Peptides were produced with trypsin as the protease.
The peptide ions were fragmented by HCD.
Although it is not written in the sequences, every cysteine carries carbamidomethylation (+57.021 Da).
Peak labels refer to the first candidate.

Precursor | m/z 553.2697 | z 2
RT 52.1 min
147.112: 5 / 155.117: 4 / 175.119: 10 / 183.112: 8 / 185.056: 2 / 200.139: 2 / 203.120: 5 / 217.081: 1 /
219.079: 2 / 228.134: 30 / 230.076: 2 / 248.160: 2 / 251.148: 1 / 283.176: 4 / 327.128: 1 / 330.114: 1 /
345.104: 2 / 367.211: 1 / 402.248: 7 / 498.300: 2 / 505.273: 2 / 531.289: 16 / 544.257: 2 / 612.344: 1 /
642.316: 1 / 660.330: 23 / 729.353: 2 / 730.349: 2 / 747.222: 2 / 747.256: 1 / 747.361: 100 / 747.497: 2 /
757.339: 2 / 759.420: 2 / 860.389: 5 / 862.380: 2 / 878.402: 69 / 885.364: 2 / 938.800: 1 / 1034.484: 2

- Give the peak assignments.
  [(175.119, "y1"), (402.248, "y3"), (531.289, "y4"), (660.330, "y5"), (747.361, "y6"), (878.402, "y7"), (1034.484, "y9"), (228.134, "b3"), (642.316, "y5-H2O"), (729.353, "y6-H2O"), (860.389, "y7-H2O"), (200.139, "a3"), (544.257, "p-H2O++"), (217.081, "internal SE"), (219.079, "internal MS")]

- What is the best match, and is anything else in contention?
  AGVMSEEQVR
Confidence: 0.99

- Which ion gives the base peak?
  The peak at m/z 747.361 is assigned to y6, which represents the last 6 residues (SEEQVR), charge 1+.